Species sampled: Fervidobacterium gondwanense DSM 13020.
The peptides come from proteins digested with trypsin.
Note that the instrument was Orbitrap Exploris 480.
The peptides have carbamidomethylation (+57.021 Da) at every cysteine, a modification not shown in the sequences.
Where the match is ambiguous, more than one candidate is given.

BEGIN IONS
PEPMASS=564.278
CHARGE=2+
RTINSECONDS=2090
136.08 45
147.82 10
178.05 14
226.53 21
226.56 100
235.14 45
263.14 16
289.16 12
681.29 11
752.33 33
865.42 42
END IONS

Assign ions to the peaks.
289.16 y2+ +NR | 681.29 y5+ +NYD | 752.33 y6+ +A | 865.42 y7+ +L | 263.14 b2+ +VY | 235.14 a2+ | 136.08 imm(Y)

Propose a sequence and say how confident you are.
#1 VYLANYDNR (high)

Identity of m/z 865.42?
m/z 865.42, ion y7+, the last 7 residues (LANYDNR), charge 1+.